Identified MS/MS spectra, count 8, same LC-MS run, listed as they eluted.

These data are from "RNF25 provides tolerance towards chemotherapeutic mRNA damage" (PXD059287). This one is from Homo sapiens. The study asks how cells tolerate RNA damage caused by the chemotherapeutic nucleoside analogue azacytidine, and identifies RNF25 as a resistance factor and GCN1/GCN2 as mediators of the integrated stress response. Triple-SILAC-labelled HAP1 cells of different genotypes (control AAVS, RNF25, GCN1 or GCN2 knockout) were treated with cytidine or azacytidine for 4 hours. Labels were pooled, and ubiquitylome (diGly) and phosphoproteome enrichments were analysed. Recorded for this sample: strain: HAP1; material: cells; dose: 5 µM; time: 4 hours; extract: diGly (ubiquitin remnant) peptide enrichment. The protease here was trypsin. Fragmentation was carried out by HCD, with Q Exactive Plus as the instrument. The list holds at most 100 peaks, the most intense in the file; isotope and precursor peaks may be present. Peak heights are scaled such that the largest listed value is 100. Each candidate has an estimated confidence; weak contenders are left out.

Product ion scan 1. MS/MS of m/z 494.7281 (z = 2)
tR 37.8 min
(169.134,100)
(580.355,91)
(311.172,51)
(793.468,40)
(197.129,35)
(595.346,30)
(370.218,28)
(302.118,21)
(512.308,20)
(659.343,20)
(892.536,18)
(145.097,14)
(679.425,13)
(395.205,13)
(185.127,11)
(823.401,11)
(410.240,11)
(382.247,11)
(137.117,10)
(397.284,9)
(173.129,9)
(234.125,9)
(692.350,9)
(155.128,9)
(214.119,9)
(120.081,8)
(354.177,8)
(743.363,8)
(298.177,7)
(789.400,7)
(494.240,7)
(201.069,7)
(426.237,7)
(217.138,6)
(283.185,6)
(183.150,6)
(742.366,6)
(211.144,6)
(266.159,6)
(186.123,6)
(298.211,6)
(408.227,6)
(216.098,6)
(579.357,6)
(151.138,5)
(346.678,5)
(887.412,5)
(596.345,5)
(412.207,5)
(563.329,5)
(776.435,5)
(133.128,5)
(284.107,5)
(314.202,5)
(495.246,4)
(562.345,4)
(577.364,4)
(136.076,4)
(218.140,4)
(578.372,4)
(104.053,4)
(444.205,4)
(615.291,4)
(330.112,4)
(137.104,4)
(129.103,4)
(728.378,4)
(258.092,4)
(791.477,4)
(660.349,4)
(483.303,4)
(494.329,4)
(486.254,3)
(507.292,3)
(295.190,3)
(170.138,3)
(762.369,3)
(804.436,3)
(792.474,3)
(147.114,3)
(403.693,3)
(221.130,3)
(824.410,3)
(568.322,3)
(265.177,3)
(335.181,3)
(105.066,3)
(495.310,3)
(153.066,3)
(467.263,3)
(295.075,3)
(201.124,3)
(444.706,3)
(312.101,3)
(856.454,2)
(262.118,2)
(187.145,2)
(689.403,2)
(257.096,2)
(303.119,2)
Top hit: TC[+125.0477]M[+15.9949]DVLR[+10.0083]
Conf.: 90%
Assignments:
595.346,y5-CH4SO+
302.118,a2+
512.308,y4+
659.343,y5+
185.127,y1+
823.401,y6-CH4SO+
397.284,y3+
298.211,y2+
596.345,y5-CH4SO+ isotope
412.207,y6-CH4SO++
104.053,imm M
444.205,y6++
330.112,b2+
660.349,y5+ isotope
824.410,y6-CH4SO+ isotope
444.706,y6++ isotope
312.101,b2-H2O+
303.119,a2+ isotope

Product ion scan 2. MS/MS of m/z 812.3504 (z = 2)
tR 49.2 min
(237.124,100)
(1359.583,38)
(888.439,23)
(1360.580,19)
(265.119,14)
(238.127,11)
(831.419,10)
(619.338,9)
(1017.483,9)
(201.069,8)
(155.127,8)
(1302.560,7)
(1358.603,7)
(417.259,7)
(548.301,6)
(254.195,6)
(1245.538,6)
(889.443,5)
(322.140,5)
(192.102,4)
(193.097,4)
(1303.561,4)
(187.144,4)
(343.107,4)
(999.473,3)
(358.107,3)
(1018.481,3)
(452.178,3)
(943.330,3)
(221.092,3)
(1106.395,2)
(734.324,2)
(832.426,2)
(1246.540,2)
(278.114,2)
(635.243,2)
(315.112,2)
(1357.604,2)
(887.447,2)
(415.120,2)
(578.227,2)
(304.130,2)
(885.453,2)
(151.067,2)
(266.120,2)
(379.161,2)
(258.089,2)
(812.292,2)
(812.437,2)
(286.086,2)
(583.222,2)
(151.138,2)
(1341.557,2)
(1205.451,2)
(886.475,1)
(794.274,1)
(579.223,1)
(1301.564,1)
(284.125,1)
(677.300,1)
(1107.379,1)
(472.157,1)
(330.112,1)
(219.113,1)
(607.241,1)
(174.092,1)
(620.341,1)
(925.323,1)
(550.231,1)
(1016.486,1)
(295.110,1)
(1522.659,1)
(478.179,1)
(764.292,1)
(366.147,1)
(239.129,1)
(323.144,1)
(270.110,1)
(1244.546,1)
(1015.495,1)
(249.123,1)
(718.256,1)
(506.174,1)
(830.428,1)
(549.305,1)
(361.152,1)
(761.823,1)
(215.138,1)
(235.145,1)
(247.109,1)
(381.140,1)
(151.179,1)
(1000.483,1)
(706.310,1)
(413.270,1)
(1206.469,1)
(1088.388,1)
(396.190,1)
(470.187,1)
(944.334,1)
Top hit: TYGGC[+125.0477]EGPDAMYVK[+8.0142]
Conf.: 90%
Assignments:
237.124,a2+
1359.583,y12+
888.439,y8+
1360.580,y12+ isotope
265.119,b2+
238.127,a2+ isotope
831.419,y7+
619.338,y5+
1017.483,y9+
155.127,y1+
1302.560,y11+
417.259,y3+
548.301,y4+
254.195,y2+
1245.538,y10+
889.443,y8+ isotope
322.140,b3+
193.097,YG-CO internal
1303.561,y11+ isotope
343.107,GGC[+125.0477] internal
999.473,y9-H2O+
358.107,C[+125.0477]E internal
1018.481,y9+ isotope
221.092,YG internal
832.426,y7+ isotope
1246.540,y10+ isotope
278.114,YGG internal
578.227,PDAMY internal
304.130,b3-H2O+
266.120,b2+ isotope
379.161,b4+
258.089,GC[+125.0477]-CO internal
286.086,GC[+125.0477] internal
284.125,EGP internal
677.300,PDAMYV internal
330.112,C[+125.0477]E-CO internal
620.341,y5+ isotope
295.110,MY internal
366.147,AMY internal
239.129,a2+ 2nd isotope
323.144,b3+ isotope
270.110,GPD internal
718.256,b6-H2O+
506.174,YGGC[+125.0477] internal
549.305,y4+ isotope
361.152,b4-H2O+
761.823,y13++
247.109,b2-H2O+
1000.483,y9-H2O+ isotope

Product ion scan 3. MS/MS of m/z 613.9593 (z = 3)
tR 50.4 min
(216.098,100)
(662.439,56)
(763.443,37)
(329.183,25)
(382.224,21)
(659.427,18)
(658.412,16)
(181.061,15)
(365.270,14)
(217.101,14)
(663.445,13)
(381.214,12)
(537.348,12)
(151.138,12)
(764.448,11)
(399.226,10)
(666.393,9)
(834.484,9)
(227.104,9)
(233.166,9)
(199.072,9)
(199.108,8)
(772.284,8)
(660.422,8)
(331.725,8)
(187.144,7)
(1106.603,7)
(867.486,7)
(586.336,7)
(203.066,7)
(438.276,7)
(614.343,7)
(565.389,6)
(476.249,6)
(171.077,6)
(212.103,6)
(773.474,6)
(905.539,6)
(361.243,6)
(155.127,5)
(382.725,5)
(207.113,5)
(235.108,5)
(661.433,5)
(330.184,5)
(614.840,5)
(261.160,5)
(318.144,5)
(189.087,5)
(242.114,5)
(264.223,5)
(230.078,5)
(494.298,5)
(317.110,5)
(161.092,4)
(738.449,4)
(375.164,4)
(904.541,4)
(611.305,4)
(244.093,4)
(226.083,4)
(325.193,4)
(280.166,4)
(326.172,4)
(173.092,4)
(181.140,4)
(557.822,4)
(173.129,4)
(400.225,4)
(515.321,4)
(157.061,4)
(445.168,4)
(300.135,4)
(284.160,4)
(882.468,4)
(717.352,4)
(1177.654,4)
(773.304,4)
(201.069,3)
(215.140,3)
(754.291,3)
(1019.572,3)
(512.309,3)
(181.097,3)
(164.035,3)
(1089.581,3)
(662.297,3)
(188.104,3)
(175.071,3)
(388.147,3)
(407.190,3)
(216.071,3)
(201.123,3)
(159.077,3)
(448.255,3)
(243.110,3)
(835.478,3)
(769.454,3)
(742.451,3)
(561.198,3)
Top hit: TSC[+125.0477]GSPNYAAPEVISGR[+6.0201]
Conf.: 90%
Assignments:
763.443,y7+
382.224,y7++
537.348,y5+
764.448,y7+ isotope
666.393,y6+
834.484,y8+
772.284,b7+
438.276,y4+
171.077,b2-H2O+
382.725,y7++ isotope
189.087,b2+
161.092,a2+
325.193,y3+
181.140,y1+
754.291,b7-H2O+
561.198,b5+

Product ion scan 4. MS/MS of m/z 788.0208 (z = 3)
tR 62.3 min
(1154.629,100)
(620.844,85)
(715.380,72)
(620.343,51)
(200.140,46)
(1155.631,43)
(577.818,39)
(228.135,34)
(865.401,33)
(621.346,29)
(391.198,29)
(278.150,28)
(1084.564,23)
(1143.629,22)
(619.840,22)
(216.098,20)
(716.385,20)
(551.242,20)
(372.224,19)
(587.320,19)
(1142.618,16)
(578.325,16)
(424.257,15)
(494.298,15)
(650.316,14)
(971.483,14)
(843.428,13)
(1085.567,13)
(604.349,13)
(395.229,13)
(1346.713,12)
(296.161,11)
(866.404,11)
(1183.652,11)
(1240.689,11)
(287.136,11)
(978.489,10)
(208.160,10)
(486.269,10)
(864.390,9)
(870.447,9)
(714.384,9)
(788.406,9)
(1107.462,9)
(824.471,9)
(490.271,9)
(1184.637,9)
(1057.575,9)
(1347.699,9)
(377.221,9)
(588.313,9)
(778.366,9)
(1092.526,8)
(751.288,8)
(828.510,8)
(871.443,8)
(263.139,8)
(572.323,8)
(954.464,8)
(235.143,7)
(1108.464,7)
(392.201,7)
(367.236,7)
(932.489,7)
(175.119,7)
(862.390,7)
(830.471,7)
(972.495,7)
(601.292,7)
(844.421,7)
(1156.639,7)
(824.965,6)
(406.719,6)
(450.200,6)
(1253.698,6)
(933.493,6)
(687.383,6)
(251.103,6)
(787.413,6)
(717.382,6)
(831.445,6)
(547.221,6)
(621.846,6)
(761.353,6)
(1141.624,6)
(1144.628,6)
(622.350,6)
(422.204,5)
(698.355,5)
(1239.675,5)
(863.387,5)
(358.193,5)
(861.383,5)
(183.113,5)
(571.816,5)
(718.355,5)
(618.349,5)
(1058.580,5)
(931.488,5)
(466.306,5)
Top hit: TGGAYGEDLGADYNLSQVC[+125.0477]DGK[+4.0251]
Conf.: 90%
Assignments:
865.401,y7+
216.098,b3+
551.242,y4+
650.316,y5+
866.404,y7+ isotope
287.136,b4+
978.489,y8+
208.160,y2+
864.390,b9+
1107.462,b12+
778.366,y6+
1092.526,y9+
751.288,b8+
1108.464,b12+ isotope
450.200,b5+
761.353,y6-NH3+
422.204,a5+

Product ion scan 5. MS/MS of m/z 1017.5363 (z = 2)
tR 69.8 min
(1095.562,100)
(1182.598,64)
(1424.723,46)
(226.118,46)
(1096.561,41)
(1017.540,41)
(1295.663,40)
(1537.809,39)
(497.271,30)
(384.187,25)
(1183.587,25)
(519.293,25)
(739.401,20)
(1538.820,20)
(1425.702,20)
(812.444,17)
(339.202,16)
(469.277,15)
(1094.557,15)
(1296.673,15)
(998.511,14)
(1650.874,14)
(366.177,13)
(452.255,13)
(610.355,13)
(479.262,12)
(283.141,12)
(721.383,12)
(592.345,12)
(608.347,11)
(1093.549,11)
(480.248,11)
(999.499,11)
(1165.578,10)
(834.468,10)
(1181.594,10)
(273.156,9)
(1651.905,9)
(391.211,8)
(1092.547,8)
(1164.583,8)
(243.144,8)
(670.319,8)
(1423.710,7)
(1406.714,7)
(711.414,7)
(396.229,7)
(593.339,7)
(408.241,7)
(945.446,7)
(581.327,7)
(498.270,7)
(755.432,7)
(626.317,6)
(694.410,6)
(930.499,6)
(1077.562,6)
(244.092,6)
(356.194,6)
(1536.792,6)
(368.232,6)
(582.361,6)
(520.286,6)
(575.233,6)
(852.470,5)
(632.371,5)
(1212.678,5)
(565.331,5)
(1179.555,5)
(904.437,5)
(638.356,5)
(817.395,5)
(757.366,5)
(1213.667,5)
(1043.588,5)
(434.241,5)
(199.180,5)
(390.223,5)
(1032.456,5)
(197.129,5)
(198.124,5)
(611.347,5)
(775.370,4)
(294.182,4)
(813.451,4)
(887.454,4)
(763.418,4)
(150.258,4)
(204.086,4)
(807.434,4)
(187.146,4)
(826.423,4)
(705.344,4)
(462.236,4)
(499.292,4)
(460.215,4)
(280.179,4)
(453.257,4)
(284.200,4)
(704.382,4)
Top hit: TGPQLLELSPGEGFSIQEK(+4.03)
Conf.: 99%
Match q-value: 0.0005 | Order taken from the database: T1-Q4, G11-E12, S15-I16, E18-K19
Assignments:
1095.562,y10+
1182.598,y11+
1424.723,y13+
226.118,PQ internal
1096.561,y10+ isotope
1017.540,precursor++
1295.663,y12+
1537.809,y14+
497.271,b5+
384.187,b4+
739.401,b7+
1538.820,y14+ isotope
812.444,y7+
339.202,PQL internal
469.277,a5+
1296.673,y12+ isotope
998.511,y9+
1650.874,y15+
366.177,b4-H2O+
610.355,b6+
479.262,b5-H2O+
283.141,GPQ internal
721.383,b7-H2O+
592.345,b6-H2O+
608.347,y5+
480.248,b5-NH3+
1165.578,y11-NH3+
834.468,b8-H2O+
391.211,y3-NH3+
1164.583,y11-H2O+
1406.714,y13-H2O+
593.339,b6-NH3+
408.241,y3+
581.327,PQLLE internal
498.270,b5+ isotope
755.432,y6+
694.410,PQLLEL internal
1077.562,y10-H2O+
244.092,GEG internal
356.194,a4+
582.361,a6+
852.470,b8+
390.223,y3-H2O+
198.124,PQ-CO internal
813.451,y7+ isotope
280.179,y2+

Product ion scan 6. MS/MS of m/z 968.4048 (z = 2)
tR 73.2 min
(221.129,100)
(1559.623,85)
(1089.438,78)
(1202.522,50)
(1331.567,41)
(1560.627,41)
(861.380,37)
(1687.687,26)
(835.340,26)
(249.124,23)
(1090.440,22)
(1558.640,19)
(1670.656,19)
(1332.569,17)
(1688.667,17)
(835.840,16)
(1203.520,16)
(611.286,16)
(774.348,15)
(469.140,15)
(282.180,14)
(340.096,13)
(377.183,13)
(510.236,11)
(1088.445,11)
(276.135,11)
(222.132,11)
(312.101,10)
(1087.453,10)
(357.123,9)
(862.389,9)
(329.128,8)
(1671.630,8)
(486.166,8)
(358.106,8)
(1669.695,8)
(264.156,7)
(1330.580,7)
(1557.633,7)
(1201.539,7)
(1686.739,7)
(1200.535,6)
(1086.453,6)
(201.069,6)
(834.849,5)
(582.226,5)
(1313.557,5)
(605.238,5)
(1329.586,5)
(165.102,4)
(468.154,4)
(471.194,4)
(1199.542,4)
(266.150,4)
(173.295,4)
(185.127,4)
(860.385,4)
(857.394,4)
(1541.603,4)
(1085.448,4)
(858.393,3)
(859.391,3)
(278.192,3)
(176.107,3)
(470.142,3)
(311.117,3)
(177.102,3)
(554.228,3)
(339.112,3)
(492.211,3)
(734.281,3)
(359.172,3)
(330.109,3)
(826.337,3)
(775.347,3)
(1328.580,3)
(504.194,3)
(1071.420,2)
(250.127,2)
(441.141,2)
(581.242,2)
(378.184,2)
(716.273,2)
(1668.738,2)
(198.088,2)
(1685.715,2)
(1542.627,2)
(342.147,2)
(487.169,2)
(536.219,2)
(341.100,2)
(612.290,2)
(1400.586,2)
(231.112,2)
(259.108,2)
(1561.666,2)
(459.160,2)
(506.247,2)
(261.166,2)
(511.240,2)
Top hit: TFQC[+125.0477]ELC[+125.0477]SYTC[+125.0477]PR[+10.0083]
Conf.: 90%
Assignments:
221.129,a2+
1559.623,y10+
1089.438,y7+
1202.522,y8+
1331.567,y9+
1560.627,y10+ isotope
861.380,y6+
1687.687,y11+
835.340,y11-H2O++
249.124,b2+
1090.440,y7+ isotope
1670.656,y11-NH3+
1332.569,y9+ isotope
835.840,y11-H2O++ isotope
1203.520,y8+ isotope
611.286,y4+
774.348,y5+
282.180,y2+
340.096,C[+125.0477]E-H2O internal
377.183,b3+
510.236,y3+
276.135,FQ internal
222.132,a2+ isotope
357.123,QC[+125.0477] internal
862.389,y6+ isotope
329.128,QC[+125.0477]-CO internal
486.166,QC[+125.0477]E internal
358.106,C[+125.0477]E internal
1313.557,y9-H2O+
605.238,b4+
468.154,QC[+125.0477]E-H2O internal
471.194,C[+125.0477]EL internal
185.127,y1+
1541.603,y10-H2O+
734.281,b5+
359.172,b3-H2O+
775.347,y5+ isotope
504.194,FQC[+125.0477] internal
1071.420,y7-H2O+
250.127,b2+ isotope
378.184,b3+ isotope
716.273,b5-H2O+
342.147,LC[+125.0477] internal
487.169,QC[+125.0477]E internal isotope
536.219,y7-H2O++
341.100,C[+125.0477]E-H2O internal isotope
612.290,y4+ isotope
231.112,b2-H2O+
511.240,y3+ isotope

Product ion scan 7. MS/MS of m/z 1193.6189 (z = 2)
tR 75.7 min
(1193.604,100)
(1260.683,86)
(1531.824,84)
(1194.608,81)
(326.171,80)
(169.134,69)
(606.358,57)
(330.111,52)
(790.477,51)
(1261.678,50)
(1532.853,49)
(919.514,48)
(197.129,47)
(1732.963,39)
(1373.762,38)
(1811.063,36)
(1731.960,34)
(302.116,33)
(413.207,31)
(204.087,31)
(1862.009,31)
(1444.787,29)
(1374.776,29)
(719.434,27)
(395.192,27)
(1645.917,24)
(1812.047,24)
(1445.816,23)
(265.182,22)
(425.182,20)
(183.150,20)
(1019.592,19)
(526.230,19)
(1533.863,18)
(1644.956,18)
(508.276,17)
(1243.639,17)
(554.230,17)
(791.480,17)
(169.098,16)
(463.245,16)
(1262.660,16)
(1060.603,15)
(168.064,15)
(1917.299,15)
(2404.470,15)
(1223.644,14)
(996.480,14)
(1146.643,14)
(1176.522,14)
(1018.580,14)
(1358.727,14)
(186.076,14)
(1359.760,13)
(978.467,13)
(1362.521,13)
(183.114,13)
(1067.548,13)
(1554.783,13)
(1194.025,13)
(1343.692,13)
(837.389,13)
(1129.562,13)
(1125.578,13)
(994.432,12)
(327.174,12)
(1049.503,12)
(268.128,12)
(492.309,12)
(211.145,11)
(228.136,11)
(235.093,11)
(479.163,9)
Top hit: TC[+125.0477]PVESLSAINQVEALNNLNK[+4.0251]
Conf.: 90%
Assignments:
1260.683,y11+
1531.824,y14+
326.171,PVE internal
169.134,PV-CO internal
606.358,y5+
330.111,b2+
790.477,y7+
1261.678,y11+ isotope
919.514,y8+
197.129,PV internal
1732.963,y16+ isotope
1373.762,y12+
1731.960,y16+
302.116,a2+
1444.787,y13+
1374.776,y12+ isotope
719.434,y6+
265.182,y2+
425.182,C[+125.0477]PV internal
526.230,b4+
1243.639,y11-NH3+
554.230,C[+125.0477]PVE internal
791.480,y7+ isotope
1146.643,y10+
1018.580,y9+
837.389,b7-H2O+
327.174,PVE internal isotope
492.309,y4+
228.136,IN internal

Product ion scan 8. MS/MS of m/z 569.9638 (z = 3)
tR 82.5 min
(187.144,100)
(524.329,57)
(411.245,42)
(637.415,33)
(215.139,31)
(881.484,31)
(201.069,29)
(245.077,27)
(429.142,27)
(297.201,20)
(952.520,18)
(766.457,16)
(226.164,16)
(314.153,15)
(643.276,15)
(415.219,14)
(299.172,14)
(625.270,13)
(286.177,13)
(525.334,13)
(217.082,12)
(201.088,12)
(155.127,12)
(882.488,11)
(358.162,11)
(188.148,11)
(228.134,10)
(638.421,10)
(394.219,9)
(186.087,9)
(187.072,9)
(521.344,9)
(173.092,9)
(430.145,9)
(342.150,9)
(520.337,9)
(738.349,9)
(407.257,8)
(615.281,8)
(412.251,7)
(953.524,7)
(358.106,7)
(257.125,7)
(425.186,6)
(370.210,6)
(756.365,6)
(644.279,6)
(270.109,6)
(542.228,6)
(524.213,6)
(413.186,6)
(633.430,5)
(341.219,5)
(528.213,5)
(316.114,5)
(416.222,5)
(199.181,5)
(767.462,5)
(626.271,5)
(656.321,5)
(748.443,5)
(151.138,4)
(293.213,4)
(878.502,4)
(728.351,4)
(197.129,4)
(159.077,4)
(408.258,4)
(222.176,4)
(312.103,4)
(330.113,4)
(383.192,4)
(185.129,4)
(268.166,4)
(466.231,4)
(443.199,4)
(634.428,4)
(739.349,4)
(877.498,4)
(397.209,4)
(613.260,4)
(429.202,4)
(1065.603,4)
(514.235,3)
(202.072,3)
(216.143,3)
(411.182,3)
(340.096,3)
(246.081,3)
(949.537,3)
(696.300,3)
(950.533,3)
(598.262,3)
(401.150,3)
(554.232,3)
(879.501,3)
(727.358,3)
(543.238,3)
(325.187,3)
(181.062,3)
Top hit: TIAEC[+125.0477]LADELINAAK[+8.0142]
Conf.: 90%
Assignments:
187.144,a2+
524.329,y5+
411.245,y4+
637.415,y6+
215.139,b2+
881.484,y8+
245.077,DE internal
429.142,AEC[+125.0477] internal
297.201,y3+
952.520,y9+
766.457,y7+
226.164,y2+
314.153,C[+125.0477]L-CO internal
643.276,b5+
415.219,b4+
299.172,INA internal
625.270,b5-H2O+
286.177,b3+
525.334,y5+ isotope
217.082,DE-CO internal
201.088,AE internal
155.127,y1+
882.488,y8+ isotope
358.162,DEL internal
188.148,a2+ isotope
228.134,IN internal
638.421,y6+ isotope
394.219,y4-NH3+
186.087,NA internal
187.072,AD internal
173.092,AE-CO internal
430.145,AEC[+125.0477] internal isotope
342.150,C[+125.0477]L internal
738.349,b6-H2O+
615.281,a5+
412.251,y4+ isotope
953.524,y9+ isotope
358.106,EC[+125.0477] internal
257.125,NAA internal
370.210,INAA internal
756.365,b6+
644.279,b5+ isotope
542.228,IAEC[+125.0477] internal
413.186,C[+125.0477]LA internal
341.219,LIN internal
528.213,C[+125.0477]LAD internal
316.114,ADE internal
416.222,b4+ isotope
767.462,y7+ isotope
626.271,b5-H2O+ isotope
748.443,y7-H2O+
197.129,b2-H2O+
159.077,AD-CO internal
330.113,EC[+125.0477]-CO internal
185.129,IA internal
268.166,b3-H2O+
739.349,b6-H2O+ isotope
397.209,b4-H2O+
429.202,LADE internal
1065.603,y10+
216.143,b2+ isotope
340.096,EC[+125.0477]-H2O internal
246.081,DE internal isotope